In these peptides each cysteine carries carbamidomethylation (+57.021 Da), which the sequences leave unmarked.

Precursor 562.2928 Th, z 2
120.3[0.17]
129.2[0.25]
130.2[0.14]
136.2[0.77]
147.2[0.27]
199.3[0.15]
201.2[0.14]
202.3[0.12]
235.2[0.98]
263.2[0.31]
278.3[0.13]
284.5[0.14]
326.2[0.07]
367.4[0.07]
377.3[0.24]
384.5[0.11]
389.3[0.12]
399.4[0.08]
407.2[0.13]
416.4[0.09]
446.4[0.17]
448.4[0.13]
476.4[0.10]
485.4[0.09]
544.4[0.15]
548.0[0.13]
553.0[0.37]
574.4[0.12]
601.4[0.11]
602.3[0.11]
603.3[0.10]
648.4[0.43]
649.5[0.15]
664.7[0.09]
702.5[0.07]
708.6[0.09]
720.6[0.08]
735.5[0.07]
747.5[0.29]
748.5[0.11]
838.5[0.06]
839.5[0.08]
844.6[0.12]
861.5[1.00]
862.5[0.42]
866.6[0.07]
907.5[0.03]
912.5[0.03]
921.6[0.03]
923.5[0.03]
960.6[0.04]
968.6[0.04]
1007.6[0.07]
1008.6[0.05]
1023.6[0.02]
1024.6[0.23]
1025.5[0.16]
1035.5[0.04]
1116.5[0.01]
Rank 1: VYNVSDWIK [0.99]
Molecular formula: C53H78N12O15 | Theoretical neutral mass: 1122.5710 Da | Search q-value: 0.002 | Protein match: Delta(8)-fatty-acid desaturase 1 (SLD1, Q9ZRP7) | Position in protein: 32-40
Interpreted peaks:
120.3[0.17] unassigned
129.2[0.25] y1-18
130.2[0.14] unassigned
136.2[0.77] Y immonium
147.2[0.27] y1
199.3[0.15] unassigned
201.2[0.14] unassigned
202.3[0.12] unassigned
235.2[0.98] a2
263.2[0.31] b2
278.3[0.13] unassigned
284.5[0.14] unassigned
326.2[0.07] unassigned
367.4[0.07] unassigned
377.3[0.24] b3
384.5[0.11] unassigned
389.3[0.12] unassigned
399.4[0.08] unassigned
407.2[0.13] unassigned
416.4[0.09] unassigned
446.4[0.17] y3
448.4[0.13] unassigned
476.4[0.10] b4
485.4[0.09] unassigned
544.4[0.15] y4-17
548.0[0.13] unassigned
553.0[0.37] prec-18^2
574.4[0.12] unassigned
601.4[0.11] unassigned
602.3[0.11] unassigned
603.3[0.10] unassigned
648.4[0.43] y5
649.5[0.15] y5 iso1
664.7[0.09] unassigned
702.5[0.07] unassigned
708.6[0.09] unassigned
720.6[0.08] unassigned
735.5[0.07] unassigned
747.5[0.29] y6
748.5[0.11] y6 iso1
838.5[0.06] unassigned
839.5[0.08] unassigned
844.6[0.12] y7-17
861.5[1.00] y7
862.5[0.42] y7 iso1
866.6[0.07] unassigned
907.5[0.03] unassigned
912.5[0.03] unassigned
921.6[0.03] unassigned
923.5[0.03] unassigned
960.6[0.04] b8-17
968.6[0.04] unassigned
1007.6[0.07] y8-17
1008.6[0.05] y8-17 iso1
1023.6[0.02] unassigned
1024.6[0.23] y8
1025.5[0.16] y8 iso1
1035.5[0.04] unassigned
1116.5[0.01] unassigned

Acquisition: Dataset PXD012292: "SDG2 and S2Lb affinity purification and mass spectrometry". Organism(s): Arabidopsis thaliana. Sample details: material: seedlings; time: 10 days old. Proteins were proteolysed with trypsin. The mass spectrometer used for acquisition was Orbitrap Fusion. Fragments were measured at unit resolution, so match them within 0.5 m/z.